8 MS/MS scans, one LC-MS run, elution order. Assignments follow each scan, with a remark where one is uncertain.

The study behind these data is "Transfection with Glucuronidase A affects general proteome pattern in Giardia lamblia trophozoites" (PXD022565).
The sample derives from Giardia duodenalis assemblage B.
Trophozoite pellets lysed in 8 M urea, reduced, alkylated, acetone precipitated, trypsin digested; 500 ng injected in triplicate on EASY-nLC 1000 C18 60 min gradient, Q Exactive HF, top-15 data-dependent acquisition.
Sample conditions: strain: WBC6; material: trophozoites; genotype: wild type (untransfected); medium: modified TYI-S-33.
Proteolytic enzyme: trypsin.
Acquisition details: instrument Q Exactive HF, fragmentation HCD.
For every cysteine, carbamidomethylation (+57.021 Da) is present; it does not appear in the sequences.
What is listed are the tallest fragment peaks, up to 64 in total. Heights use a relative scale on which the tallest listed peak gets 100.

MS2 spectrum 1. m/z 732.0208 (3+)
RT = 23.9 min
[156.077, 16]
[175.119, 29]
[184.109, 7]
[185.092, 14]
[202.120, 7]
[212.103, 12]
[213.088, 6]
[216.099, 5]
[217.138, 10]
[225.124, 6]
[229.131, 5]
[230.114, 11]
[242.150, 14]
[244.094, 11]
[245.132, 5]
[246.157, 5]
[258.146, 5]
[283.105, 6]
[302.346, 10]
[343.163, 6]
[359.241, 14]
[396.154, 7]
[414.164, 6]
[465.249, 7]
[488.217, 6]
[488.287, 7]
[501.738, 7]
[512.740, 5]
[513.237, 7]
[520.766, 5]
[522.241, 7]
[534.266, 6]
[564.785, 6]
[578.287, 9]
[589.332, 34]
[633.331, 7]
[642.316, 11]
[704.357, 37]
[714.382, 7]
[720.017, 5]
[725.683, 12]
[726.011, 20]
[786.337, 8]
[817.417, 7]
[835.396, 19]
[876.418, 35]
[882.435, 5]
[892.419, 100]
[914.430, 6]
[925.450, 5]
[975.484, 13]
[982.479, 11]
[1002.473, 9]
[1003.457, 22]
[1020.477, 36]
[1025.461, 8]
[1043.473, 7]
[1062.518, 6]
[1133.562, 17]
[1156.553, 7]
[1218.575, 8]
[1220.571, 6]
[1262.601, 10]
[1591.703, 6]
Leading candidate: QTNSEKDKEIQGMDTELAR as its M+1 isotope (confident)
Peak identities:
- 175.119: y1
- 202.120: a2
- 212.103: b2-H2O
- 213.088: b2-NH3
- 216.099: int TN
- 229.131: y2-NH3
- 230.114: b2
- 242.150: int IQ
- 246.157: y2
- 258.146: int EK
- 359.241: y3
- 414.164: b4-NH3
- 488.287: y4
- 501.738: y9-H2O^2
- 522.241: b9-NH3^2
- 578.287: b10-H2O^2
- 589.332: y5
- 642.316: b11-H2O^2
- 704.357: y6
- 725.683: prec-H2O^3
- 726.011: prec-NH3^3
- 786.337: b7-NH3
- 817.417: y14^2
- 835.396: y7
- 892.419: y8
- 914.430: b8-NH3
- 925.450: y16^2
- 982.479: y17^2
- 1002.473: y9-H2O
- 1003.457: y9-NH3
- 1020.477: y9
- 1043.473: b9-NH3
- 1133.562: y10
- 1156.553: b10-NH3
- 1262.601: y11

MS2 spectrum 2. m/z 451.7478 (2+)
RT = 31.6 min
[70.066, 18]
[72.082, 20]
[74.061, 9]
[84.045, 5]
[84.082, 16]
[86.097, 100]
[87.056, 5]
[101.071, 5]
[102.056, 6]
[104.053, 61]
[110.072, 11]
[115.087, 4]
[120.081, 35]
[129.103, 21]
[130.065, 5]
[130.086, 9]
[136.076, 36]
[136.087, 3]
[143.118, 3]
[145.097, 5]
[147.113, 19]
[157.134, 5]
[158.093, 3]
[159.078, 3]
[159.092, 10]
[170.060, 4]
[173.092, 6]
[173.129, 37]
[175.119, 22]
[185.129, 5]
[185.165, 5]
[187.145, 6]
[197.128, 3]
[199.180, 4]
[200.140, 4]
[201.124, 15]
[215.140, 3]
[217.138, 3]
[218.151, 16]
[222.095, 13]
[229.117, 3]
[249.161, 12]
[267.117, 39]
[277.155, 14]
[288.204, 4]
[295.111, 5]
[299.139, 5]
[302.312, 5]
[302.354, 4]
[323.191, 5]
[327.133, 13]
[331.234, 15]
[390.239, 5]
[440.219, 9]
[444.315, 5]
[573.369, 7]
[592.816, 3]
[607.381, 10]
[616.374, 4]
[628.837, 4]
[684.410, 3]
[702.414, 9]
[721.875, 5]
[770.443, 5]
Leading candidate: MYYIIAK as its M+1 isotope (confident)
Peak identities:
- 84.082: imm K-NH3
- 86.097: imm L/I
- 104.053: imm M
- 129.103: y1-H2O
- 130.086: y1-NH3
- 136.076: imm Y
- 147.113: y1
- 157.134: int IA-CO
- 185.129: int IA
- 200.140: y2-H2O
- 201.124: y2-NH3
- 218.151: y2
- 249.161: int YI-CO
- 267.117: a2
- 277.155: int YI
- 295.111: b2
- 299.139: int YY-CO
- 327.133: int YY
- 331.234: y3
- 390.239: int YII
- 440.219: int YYI
- 444.315: y4
- 607.381: y5
- 770.443: y6

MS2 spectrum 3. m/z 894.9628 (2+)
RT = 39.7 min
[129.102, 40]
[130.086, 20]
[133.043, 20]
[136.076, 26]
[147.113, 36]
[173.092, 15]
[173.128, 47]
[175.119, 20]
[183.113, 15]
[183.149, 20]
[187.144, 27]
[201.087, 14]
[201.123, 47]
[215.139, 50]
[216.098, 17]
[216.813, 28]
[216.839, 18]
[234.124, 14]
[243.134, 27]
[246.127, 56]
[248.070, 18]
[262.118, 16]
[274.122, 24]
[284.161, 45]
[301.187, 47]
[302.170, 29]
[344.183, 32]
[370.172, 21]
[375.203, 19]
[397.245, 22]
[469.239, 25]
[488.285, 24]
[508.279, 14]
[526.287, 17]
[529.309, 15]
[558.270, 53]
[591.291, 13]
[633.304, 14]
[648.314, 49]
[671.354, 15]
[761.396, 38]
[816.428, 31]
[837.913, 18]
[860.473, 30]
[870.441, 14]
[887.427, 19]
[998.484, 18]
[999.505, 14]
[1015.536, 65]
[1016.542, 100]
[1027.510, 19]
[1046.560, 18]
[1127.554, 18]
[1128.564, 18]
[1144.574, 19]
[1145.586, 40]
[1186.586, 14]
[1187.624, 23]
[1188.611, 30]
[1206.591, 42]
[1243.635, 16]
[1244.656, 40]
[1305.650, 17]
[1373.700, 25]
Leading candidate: LPGSQVCSVVLGGNCLK as its M+1 isotope (confident)
Peak identities:
- 129.102: y1-H2O
- 130.086: y1-NH3
- 133.043: imm C(cam)
- 147.113: y1
- 183.149: a2
- 591.291: y5
- 648.314: y6
- 761.396: y7
- 837.913: y16^2
- 860.473: y8
- 1027.510: b10
- 1046.560: y10
- 1206.591: y11
- 1305.650: y12

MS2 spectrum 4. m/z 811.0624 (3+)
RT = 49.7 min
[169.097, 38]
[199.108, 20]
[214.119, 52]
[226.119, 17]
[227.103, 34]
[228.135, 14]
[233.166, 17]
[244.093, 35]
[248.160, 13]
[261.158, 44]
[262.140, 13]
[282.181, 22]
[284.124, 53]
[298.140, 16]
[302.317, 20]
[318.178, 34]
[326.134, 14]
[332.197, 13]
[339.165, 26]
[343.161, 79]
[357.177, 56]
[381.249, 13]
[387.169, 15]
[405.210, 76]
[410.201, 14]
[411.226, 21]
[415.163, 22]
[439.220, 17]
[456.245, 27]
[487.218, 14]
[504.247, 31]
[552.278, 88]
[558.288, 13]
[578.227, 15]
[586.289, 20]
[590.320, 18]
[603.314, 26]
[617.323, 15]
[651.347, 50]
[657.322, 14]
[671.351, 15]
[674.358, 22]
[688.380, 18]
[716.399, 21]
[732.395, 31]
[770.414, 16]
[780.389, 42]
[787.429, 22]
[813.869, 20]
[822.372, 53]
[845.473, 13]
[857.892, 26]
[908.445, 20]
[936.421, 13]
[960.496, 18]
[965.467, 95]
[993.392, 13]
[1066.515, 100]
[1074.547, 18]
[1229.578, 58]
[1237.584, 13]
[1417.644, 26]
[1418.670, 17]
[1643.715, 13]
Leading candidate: VNELFIAPEGMYTGQEVFSGNK as its M+1 isotope (confident)
Peak identities:
- 169.097: int AP
- 199.108: int PE-CO
- 214.119: b2
- 227.103: int PE
- 244.093: int NE
- 261.158: y2
- 282.181: int IAP
- 284.124: int PEG
- 298.140: int APE
- 318.178: y3
- 326.134: b3-NH3
- 332.197: int FIA
- 339.165: int NEL-H2O
- 343.161: b3
- 357.177: int NEL
- 405.210: y4
- 411.226: int IAPE
- 415.163: int PEGM
- 439.220: b4-NH3
- 456.245: b4
- 504.247: int NELF
- 552.278: y5
- 578.227: int PEGMY
- 586.289: b5-NH3
- 603.314: b5
- 651.347: y6
- 716.399: b6
- 770.414: b7-NH3
- 780.389: y7
- 787.429: b7
- 822.372: y15^2
- 857.892: y16^2
- 908.445: y8
- 965.467: y9
- 1066.515: y10
- 1229.578: y11
- 1417.644: y13

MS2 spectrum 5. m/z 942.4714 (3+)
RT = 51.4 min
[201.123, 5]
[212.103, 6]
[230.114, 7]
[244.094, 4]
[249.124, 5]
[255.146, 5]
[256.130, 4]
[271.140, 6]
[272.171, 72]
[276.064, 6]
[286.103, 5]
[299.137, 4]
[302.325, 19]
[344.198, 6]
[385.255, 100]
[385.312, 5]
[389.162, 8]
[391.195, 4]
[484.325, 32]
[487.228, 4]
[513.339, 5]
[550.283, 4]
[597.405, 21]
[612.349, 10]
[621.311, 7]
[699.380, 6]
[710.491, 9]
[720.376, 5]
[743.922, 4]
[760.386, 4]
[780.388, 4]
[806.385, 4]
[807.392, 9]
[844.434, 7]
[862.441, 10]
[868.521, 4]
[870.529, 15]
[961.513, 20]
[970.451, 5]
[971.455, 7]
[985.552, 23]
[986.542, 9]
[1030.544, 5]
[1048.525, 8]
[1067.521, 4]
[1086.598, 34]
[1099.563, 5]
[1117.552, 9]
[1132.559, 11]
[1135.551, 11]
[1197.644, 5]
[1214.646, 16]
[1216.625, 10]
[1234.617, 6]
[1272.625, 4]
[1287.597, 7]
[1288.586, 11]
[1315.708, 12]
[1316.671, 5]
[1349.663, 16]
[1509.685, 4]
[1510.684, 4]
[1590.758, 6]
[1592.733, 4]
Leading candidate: FTLIHSYVSSVDCTQTDCLLVLPR as its M+1 isotope (confident)
Peak identities:
- 212.103: int TQ-H2O
- 230.114: int TQ
- 249.124: b2
- 255.146: y2-NH3
- 272.171: y2
- 276.064: int DC
- 344.198: b3-H2O
- 385.255: y3
- 484.325: y4
- 487.228: int HSYV
- 597.405: y5
- 612.349: b5
- 699.380: b6
- 710.491: y6
- 844.434: b7-H2O
- 862.441: b7
- 870.529: y7
- 961.513: b8
- 985.552: y8
- 1030.544: b9-H2O
- 1048.525: b9
- 1086.598: y9
- 1117.552: b10-H2O
- 1197.644: y10-NH3
- 1214.646: y10
- 1216.625: b11-H2O
- 1315.708: y11
- 1349.663: b12
- 1509.685: b13
- 1510.684: b13 isotope
- 1590.758: y13
- 1592.733: b14-H2O

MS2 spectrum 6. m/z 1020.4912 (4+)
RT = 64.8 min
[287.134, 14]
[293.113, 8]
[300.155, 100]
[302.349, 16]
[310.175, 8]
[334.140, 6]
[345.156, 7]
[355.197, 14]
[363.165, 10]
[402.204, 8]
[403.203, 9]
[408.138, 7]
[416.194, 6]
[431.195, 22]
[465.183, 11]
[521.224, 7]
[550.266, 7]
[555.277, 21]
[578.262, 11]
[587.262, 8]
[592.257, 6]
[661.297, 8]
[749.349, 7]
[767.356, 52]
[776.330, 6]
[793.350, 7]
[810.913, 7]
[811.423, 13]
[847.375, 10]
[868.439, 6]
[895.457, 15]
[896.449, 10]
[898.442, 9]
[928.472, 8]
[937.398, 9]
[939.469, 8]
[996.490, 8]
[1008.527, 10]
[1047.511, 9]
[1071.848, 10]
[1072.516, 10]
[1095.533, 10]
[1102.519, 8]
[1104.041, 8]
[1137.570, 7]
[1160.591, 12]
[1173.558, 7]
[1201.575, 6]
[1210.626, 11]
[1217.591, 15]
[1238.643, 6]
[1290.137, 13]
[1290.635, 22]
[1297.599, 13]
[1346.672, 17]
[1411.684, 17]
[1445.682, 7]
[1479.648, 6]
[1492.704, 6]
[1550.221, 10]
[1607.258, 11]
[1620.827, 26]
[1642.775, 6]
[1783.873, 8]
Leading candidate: ADIMFNTALDYELCVLNTHAYPLLCEIKPDSSAYK as its M+3 isotope (possible); alternatively ADIMFN[+0.9840]TALDYELCVLNTHAYPLLCEIKPDSSAYK as its M+2 isotope (possible)
Deamidation and a 13C precursor both add about 1 Da.
Peak identities, taking the likeliest candidate:
- 287.134: int NTA
- 293.113: int YE
- 300.155: b3
- 310.175: y2
- 345.156: int FNT-H2O
- 363.165: int FNT
- 403.203: a4
- 408.138: int DYE
- 431.195: b4
- 521.224: int LDYE
- 550.266: a5
- 555.277: y5
- 578.262: b5
- 749.349: y7-H2O
- 767.356: y7
- 776.330: b7-NH3
- 793.350: b7
- 810.913: y14^2
- 847.375: b8-NH3
- 895.457: y8
- 996.490: y17^2
- 1008.527: y9
- 1095.533: y19-NH3^2
- 1102.519: b19-H2O^2
- 1104.041: y19^2
- 1137.570: y10
- 1160.591: y20^2
- 1290.137: y22^2
- 1290.635: y22^2 isotope
- 1297.599: y11
- 1346.672: y23^2
- 1492.704: y25^2
- 1550.221: y26^2
- 1620.827: y14
- 1783.873: y15

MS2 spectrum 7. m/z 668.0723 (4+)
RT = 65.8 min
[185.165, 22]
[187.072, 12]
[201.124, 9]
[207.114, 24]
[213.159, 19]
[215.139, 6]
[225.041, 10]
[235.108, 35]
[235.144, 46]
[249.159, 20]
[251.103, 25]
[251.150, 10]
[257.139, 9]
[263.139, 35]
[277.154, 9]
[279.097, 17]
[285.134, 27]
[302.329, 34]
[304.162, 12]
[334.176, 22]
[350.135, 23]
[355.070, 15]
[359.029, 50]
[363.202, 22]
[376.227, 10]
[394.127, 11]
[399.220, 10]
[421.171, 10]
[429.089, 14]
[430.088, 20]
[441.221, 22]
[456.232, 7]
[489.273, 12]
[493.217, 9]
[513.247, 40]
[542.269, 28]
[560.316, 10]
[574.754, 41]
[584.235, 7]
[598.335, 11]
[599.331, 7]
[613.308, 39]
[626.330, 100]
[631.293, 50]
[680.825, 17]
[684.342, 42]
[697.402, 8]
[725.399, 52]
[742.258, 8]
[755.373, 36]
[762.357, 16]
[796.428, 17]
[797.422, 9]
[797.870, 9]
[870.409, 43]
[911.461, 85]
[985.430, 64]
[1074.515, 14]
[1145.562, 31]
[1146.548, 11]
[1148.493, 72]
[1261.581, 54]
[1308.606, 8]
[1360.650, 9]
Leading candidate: HFLDLVADYAYVLYDDAAATHER as its M+1 isotope (confident)
Peak identities:
- 185.165: int LV-CO
- 187.072: int AD
- 207.114: int YA-CO
- 213.159: int LV
- 235.108: int YA
- 235.144: int YV-CO
- 249.159: int LY-CO
- 251.103: int DY-CO
- 257.139: a2
- 263.139: int YV
- 277.154: int LY
- 279.097: int DY
- 285.134: b2
- 304.162: y2
- 334.176: int AYV
- 350.135: int ADY
- 363.202: b6^2
- 394.127: int YDD
- 399.220: int DLVA
- 421.171: int ADYA
- 441.221: y3
- 456.232: b8^2
- 489.273: int FLDL
- 493.217: y9^2
- 513.247: b4
- 542.269: y4
- 574.754: y10^2
- 598.335: a5
- 613.308: y5
- 626.330: b5
- 631.293: y11^2
- 680.825: y12^2
- 684.342: y6
- 697.402: a6
- 725.399: b6
- 755.373: y7
- 762.357: y13^2
- 796.428: b7
- 797.870: y14^2
- 870.409: y8
- 911.461: b8
- 985.430: y9
- 1074.515: b9
- 1145.562: b10
- 1148.493: y10
- 1261.581: y11
- 1308.606: b11
- 1360.650: y12

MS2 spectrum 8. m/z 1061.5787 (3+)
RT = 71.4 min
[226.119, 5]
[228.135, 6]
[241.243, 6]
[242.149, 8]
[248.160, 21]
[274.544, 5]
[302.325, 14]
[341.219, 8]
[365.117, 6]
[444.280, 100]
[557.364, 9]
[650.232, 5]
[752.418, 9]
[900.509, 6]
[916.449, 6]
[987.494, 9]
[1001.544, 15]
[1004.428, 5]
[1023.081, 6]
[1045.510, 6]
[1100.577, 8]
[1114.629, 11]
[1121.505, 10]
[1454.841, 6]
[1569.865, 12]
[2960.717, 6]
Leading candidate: SQM[+15.9949]STDTVTAVIQFSLVQLLTDDLLPVTK as its M+3 isotope (probable)
Peak identities:
- 228.135: int VQ
- 242.149: int IQ
- 248.160: y2
- 341.219: int VIQ
- 444.280: y4
- 557.364: y5
- 900.509: y8
- 1001.544: y9
- 1114.629: y10
- 1454.841: y13